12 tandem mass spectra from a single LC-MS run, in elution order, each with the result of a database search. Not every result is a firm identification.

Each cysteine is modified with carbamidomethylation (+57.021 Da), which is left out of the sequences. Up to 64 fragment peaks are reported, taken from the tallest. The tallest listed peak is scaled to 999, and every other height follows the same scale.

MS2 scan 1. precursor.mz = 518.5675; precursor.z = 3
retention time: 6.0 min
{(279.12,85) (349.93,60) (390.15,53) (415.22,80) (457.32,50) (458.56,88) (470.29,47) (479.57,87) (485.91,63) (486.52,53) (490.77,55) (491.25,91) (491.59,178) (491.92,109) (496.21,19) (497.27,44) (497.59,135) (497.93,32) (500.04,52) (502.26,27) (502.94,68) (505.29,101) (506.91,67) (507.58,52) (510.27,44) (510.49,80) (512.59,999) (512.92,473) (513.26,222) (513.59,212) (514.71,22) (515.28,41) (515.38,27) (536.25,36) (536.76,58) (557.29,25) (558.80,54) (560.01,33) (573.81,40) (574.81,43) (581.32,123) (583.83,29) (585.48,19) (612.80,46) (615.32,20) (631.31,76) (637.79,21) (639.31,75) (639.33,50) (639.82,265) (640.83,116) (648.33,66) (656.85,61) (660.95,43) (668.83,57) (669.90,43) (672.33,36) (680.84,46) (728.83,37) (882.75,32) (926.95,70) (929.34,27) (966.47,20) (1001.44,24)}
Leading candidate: none found

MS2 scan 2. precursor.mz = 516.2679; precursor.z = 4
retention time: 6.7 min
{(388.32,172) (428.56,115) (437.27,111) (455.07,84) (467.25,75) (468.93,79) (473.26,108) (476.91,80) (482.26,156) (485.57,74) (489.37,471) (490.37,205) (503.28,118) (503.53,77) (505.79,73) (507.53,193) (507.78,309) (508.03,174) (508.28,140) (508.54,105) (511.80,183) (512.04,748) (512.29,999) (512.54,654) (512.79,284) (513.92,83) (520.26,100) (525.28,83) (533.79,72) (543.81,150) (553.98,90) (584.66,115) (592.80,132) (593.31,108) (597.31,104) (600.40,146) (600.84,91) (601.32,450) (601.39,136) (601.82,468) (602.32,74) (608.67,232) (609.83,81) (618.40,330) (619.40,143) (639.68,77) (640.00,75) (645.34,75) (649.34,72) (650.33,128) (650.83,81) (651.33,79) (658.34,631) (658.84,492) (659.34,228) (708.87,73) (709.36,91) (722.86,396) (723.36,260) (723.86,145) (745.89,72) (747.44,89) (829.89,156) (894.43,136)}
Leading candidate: not identified

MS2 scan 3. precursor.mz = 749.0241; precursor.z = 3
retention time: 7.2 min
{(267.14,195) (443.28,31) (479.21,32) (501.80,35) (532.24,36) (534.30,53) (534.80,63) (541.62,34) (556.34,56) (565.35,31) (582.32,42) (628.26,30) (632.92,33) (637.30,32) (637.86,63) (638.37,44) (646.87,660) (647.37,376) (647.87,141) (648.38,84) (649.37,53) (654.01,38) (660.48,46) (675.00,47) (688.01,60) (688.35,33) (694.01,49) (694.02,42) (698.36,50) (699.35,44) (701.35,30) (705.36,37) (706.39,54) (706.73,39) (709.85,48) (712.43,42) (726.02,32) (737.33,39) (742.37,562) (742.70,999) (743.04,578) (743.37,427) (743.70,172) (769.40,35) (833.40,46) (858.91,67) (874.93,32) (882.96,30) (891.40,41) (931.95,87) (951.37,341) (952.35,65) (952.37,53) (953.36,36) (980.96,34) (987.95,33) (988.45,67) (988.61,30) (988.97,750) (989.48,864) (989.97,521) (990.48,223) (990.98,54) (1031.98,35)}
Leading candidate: unassigned

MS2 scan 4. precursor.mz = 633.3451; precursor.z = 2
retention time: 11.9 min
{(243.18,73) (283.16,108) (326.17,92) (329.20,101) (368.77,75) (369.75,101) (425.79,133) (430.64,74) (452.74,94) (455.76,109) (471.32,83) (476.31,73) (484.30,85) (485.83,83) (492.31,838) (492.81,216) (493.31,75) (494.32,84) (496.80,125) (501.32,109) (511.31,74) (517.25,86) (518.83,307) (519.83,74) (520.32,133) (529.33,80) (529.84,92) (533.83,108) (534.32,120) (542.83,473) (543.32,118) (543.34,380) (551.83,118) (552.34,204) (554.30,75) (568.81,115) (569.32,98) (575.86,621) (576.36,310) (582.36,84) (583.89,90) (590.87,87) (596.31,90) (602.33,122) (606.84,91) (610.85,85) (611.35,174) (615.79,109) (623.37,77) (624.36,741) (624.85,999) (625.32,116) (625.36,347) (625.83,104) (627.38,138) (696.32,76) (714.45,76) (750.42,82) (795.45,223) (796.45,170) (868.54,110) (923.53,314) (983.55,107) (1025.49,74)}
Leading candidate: DNIKRKLDTY (99%)
Assignments:
{(243.18,73)(?) (283.16,108)(y2) (326.17,92)(b3-NH3) (329.20,101)(?) (368.77,75)(?) (369.75,101)(?) (425.79,133)(?) (430.64,74)(?) (452.74,94)(?) (455.76,109)(?) (471.32,83)(b4) (476.31,73)(?) (484.30,85)(?) (485.83,83)(?) (492.31,838)(b8^2) (492.81,216)(?) (493.31,75)(?) (494.32,84)(?) (496.80,125)(?) (501.32,109)(?) (511.31,74)(y4) (517.25,86)(?) (518.83,307)(y8^2) (519.83,74)(?) (520.32,133)(?) (529.33,80)(?) (529.84,92)(?) (533.83,108)(?) (534.32,120)(?) (542.83,473)(b9^2) (543.32,118)(?) (543.34,380)(?) (551.83,118)(?) (552.34,204)(?) (554.30,75)(?) (568.81,115)(?) (569.32,98)(?) (575.86,621)(y9^2) (576.36,310)(?) (582.36,84)(?) (583.89,90)(?) (590.87,87)(?) (596.31,90)(?) (602.33,122)(?) (606.84,91)(?) (610.85,85)(?) (611.35,174)(?) (615.79,109)(?) (623.37,77)(?) (624.36,741)(precursor-H2O^2) (624.85,999)(?) (625.32,116)(?) (625.36,347)(?) (625.83,104)(?) (627.38,138)(b5) (696.32,76)(?) (714.45,76)(?) (750.42,82)(?) (795.45,223)(y6) (796.45,170)(?) (868.54,110)(b7) (923.53,314)(y7) (983.55,107)(b8) (1025.49,74)(?)}

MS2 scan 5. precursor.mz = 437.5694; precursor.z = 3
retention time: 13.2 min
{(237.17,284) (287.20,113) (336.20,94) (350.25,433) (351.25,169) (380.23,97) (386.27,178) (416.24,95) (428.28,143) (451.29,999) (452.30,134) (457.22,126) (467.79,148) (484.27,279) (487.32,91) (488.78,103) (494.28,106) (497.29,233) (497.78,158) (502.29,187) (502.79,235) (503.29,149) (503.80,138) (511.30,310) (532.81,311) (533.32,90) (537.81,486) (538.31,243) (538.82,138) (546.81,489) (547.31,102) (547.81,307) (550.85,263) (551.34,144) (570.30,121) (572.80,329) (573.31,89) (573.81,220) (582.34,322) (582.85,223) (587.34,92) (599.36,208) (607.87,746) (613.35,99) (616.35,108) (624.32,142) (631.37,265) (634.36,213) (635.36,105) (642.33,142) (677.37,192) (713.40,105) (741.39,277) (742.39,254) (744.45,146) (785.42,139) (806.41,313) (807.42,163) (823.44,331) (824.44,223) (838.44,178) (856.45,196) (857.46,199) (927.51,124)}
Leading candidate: unassigned

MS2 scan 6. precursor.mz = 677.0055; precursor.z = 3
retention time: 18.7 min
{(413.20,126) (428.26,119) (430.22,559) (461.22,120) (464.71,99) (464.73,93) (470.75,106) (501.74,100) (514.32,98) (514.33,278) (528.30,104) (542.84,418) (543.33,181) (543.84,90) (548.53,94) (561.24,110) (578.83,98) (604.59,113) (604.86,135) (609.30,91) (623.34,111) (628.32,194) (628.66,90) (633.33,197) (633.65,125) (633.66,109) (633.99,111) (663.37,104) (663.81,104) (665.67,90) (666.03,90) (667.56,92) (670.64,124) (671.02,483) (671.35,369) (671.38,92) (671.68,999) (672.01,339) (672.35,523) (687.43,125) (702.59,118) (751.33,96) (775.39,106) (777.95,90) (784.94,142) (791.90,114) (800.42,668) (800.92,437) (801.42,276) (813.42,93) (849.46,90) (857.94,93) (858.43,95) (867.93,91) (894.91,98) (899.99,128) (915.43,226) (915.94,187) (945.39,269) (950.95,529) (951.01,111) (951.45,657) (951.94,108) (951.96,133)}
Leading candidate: KADDPTMGEGPDKARSQLL (98%)
Assignments:
{(413.20,126)(?) (428.26,119)(?) (430.22,559)(b4) (461.22,120)(?) (464.71,99)(?) (464.73,93)(?) (470.75,106)(?) (501.74,100)(b10^2 or y14^3) (514.32,98)(?) (514.33,278)(y9^2) (528.30,104)(?) (542.84,418)(y10^2) (543.33,181)(?) (543.84,90)(?) (548.53,94)(?) (561.24,110)(?) (578.83,98)(?) (604.59,113)(?) (604.86,135)(?) (609.30,91)(?) (623.34,111)(?) (628.32,194)(b6) (628.66,90)(?) (633.33,197)(?) (633.65,125)(?) (633.66,109)(?) (633.99,111)(?) (663.37,104)(?) (663.81,104)(?) (665.67,90)(?) (666.03,90)(?) (667.56,92)(?) (670.64,124)(?) (671.02,483)(precursor-H2O^3) (671.35,369)(?) (671.38,92)(?) (671.68,999)(?) (672.01,339)(?) (672.35,523)(?) (687.43,125)(y6) (702.59,118)(?) (751.33,96)(?) (775.39,106)(?) (777.95,90)(?) (784.94,142)(?) (791.90,114)(?) (800.42,668)(y15^2) (800.92,437)(?) (801.42,276)(?) (813.42,93)(?) (849.46,90)(?) (857.94,93)(y16^2) (858.43,95)(?) (867.93,91)(?) (894.91,98)(?) (899.99,128)(?) (915.43,226)(y17^2) (915.94,187)(?) (945.39,269)(b9) (950.95,529)(?) (951.01,111)(?) (951.45,657)(y18^2) (951.94,108)(?) (951.96,133)(?)}

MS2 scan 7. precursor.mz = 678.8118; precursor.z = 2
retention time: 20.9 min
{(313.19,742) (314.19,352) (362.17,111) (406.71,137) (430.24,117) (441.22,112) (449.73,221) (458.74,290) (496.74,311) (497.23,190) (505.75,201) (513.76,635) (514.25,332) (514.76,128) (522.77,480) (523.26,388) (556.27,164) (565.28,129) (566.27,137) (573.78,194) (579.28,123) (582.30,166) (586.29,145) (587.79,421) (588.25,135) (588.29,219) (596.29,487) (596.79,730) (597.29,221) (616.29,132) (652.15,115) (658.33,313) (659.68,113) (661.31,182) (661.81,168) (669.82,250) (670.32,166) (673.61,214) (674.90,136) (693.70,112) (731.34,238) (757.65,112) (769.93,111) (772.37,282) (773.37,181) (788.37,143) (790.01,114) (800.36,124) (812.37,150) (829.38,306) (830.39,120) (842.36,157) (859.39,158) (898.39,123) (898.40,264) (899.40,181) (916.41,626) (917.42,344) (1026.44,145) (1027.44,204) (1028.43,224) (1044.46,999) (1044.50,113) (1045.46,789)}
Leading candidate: unassigned

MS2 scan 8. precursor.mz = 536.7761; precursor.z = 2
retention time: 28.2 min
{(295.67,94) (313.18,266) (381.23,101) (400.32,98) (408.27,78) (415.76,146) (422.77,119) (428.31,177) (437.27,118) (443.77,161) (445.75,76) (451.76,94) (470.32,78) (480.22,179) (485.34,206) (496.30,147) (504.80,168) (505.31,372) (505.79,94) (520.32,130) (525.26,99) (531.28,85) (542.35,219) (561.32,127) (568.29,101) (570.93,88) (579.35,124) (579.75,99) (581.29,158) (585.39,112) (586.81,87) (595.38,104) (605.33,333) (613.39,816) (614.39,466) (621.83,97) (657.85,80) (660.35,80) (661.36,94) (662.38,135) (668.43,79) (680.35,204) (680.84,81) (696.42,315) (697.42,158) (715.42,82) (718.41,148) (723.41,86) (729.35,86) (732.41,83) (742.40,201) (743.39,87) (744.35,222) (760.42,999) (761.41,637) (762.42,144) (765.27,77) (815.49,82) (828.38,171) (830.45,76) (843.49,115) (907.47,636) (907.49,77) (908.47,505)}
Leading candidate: KTVVGGAM(+15.99)FF (98%)
Assignments:
{(295.67,94)(?) (313.18,266)(y2) (381.23,101)(?) (400.32,98)(a4) (408.27,78)(?) (415.76,146)(?) (422.77,119)(?) (428.31,177)(b4) (437.27,118)(?) (443.77,161)(?) (445.75,76)(?) (451.76,94)(?) (470.32,78)(?) (480.22,179)(?) (485.34,206)(b5) (496.30,147)(?) (504.80,168)(?) (505.31,372)(?) (505.79,94)(?) (520.32,130)(?) (525.26,99)(?) (531.28,85)(y4) (542.35,219)(b6) (561.32,127)(?) (568.29,101)(?) (570.93,88)(?) (579.35,124)(?) (579.75,99)(?) (581.29,158)(?) (585.39,112)(?) (586.81,87)(?) (595.38,104)(b7-H2O) (605.33,333)(?) (613.39,816)(b7) (614.39,466)(?) (621.83,97)(?) (657.85,80)(?) (660.35,80)(?) (661.36,94)(?) (662.38,135)(?) (668.43,79)(?) (680.35,204)(?) (680.84,81)(?) (696.42,315)(?) (697.42,158)(?) (715.42,82)(?) (718.41,148)(?) (723.41,86)(?) (729.35,86)(?) (732.41,83)(?) (742.40,201)(b8-H2O) (743.39,87)(?) (744.35,222)(y7) (760.42,999)(b8) (761.41,637)(b8 iso1) (762.42,144)(?) (765.27,77)(?) (815.49,82)(?) (828.38,171)(?) (830.45,76)(?) (843.49,115)(y8) (907.47,636)(b9) (907.49,77)(?) (908.47,505)(?)}

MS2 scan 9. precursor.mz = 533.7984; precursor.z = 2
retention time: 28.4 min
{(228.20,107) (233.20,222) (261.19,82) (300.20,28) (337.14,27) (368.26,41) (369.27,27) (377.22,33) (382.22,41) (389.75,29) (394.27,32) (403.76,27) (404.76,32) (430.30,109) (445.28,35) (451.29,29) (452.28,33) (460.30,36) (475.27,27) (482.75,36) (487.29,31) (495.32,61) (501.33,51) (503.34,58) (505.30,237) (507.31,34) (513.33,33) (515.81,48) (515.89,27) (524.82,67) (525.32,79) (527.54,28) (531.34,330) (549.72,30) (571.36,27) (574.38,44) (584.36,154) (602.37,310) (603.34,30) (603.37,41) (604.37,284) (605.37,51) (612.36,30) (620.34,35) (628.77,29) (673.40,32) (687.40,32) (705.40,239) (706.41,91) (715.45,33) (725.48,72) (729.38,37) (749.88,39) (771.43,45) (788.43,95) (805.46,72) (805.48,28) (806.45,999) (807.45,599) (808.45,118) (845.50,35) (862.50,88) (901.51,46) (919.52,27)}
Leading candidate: FITTVKTAW (99%)
Assignments:
{(228.20,107)(?) (233.20,222)(a2) (261.19,82)(b2) (300.20,28)(?) (337.14,27)(?) (368.26,41)(?) (369.27,27)(?) (377.22,33)(y3) (382.22,41)(?) (389.75,29)(?) (394.27,32)(?) (403.76,27)(?) (404.76,32)(?) (430.30,109)(?) (445.28,35)(b4-H2O) (451.29,29)(?) (452.28,33)(?) (460.30,36)(?) (475.27,27)(?) (482.75,36)(?) (487.29,31)(y4-H2O) (495.32,61)(?) (501.33,51)(?) (503.34,58)(?) (505.30,237)(y4) (507.31,34)(?) (513.33,33)(?) (515.81,48)(?) (515.89,27)(?) (524.82,67)(?) (525.32,79)(?) (527.54,28)(?) (531.34,330)(?) (549.72,30)(?) (571.36,27)(?) (574.38,44)(?) (584.36,154)(?) (602.37,310)(?) (603.34,30)(?) (603.37,41)(?) (604.37,284)(y5) (605.37,51)(y5 iso1) (612.36,30)(?) (620.34,35)(?) (628.77,29)(?) (673.40,32)(b6-NH3) (687.40,32)(y6-H2O) (705.40,239)(y6) (706.41,91)(y6 iso1) (715.45,33)(?) (725.48,72)(?) (729.38,37)(?) (749.88,39)(?) (771.43,45)(?) (788.43,95)(y7-H2O) (805.46,72)(?) (805.48,28)(?) (806.45,999)(y7) (807.45,599)(y7 iso1) (808.45,118)(?) (845.50,35)(b8-NH3) (862.50,88)(b8) (901.51,46)(y8-H2O) (919.52,27)(y8)}

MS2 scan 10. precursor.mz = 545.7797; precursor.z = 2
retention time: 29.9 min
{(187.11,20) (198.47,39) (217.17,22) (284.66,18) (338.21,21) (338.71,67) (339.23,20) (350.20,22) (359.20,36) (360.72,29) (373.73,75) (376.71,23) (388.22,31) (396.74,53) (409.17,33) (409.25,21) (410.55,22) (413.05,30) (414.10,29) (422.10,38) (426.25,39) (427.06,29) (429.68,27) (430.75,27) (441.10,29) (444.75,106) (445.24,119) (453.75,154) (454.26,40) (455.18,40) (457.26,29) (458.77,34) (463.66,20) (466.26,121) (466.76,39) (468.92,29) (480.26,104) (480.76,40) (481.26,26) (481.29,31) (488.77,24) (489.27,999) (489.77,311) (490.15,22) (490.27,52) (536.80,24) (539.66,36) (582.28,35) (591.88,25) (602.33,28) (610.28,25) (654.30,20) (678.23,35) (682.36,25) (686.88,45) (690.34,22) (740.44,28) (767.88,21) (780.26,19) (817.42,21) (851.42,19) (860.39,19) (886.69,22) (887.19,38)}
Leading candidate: none found

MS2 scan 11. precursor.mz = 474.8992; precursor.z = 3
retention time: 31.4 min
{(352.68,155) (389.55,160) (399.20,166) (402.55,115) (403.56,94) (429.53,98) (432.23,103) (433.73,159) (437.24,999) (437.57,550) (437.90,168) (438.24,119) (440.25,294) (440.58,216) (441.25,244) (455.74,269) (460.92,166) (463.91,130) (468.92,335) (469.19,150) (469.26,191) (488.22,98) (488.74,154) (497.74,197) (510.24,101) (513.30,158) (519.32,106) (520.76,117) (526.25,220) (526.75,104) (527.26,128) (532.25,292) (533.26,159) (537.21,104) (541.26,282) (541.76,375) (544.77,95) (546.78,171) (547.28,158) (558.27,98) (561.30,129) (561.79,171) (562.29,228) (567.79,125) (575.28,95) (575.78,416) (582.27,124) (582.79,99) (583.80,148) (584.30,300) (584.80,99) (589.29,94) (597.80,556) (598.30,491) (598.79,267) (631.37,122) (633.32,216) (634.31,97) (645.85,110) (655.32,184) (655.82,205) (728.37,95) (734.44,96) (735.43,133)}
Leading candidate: unknown

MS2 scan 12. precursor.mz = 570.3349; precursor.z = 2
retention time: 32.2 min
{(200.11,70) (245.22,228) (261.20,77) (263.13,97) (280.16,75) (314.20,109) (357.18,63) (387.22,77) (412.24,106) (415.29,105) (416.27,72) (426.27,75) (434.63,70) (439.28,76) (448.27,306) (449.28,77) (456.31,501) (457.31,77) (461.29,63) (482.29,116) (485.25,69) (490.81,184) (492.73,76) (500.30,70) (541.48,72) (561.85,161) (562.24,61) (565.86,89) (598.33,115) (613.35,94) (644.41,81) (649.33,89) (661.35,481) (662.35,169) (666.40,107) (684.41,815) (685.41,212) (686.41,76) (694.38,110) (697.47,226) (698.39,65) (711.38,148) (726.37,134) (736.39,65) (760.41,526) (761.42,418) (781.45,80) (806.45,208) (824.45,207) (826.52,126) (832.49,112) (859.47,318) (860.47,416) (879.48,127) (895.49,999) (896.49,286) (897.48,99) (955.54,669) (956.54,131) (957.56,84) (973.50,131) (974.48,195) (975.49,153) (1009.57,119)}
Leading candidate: ALEEKIPNIL (95%)
Assignments:
{(200.11,70)(?) (245.22,228)(y2) (261.20,77)(?) (263.13,97)(?) (280.16,75)(?) (314.20,109)(b3) (357.18,63)(?) (387.22,77)(?) (412.24,106)(?) (415.29,105)(a4) (416.27,72)(?) (426.27,75)(?) (434.63,70)(?) (439.28,76)(y4-NH3) (448.27,306)(b8^2) (449.28,77)(?) (456.31,501)(y4) (457.31,77)(y4 iso1) (461.29,63)(?) (482.29,116)(?) (485.25,69)(?) (490.81,184)(?) (492.73,76)(?) (500.30,70)(?) (541.48,72)(?) (561.85,161)(?) (562.24,61)(?) (565.86,89)(?) (598.33,115)(?) (613.35,94)(?) (644.41,81)(?) (649.33,89)(?) (661.35,481)(?) (662.35,169)(?) (666.40,107)(b6-H2O) (684.41,815)(b6) (685.41,212)(b6 iso1) (686.41,76)(?) (694.38,110)(?) (697.47,226)(y6) (698.39,65)(y6 iso1) (711.38,148)(?) (726.37,134)(?) (736.39,65)(?) (760.41,526)(?) (761.42,418)(?) (781.45,80)(b7) (806.45,208)(?) (824.45,207)(?) (826.52,126)(y7) (832.49,112)(?) (859.47,318)(?) (860.47,416)(?) (879.48,127)(?) (895.49,999)(b8) (896.49,286)(b8 iso1) (897.48,99)(?) (955.54,669)(y8) (956.54,131)(y8 iso1) (957.56,84)(?) (973.50,131)(?) (974.48,195)(?) (975.49,153)(?) (1009.57,119)(?)}

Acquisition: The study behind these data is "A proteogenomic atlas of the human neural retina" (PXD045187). Organism of origin: Homo sapiens. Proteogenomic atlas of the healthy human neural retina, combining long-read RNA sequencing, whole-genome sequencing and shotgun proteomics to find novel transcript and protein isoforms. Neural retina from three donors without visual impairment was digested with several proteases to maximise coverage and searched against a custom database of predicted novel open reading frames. Conditions of this sample: material: neural retina; clinical group: healthy (no visual impairment). The digest was prepared with chymotrypsin. The mass spectrometer used for acquisition was timsTOF Pro 2. Expect fragment mass errors of up to 0.5 m/z.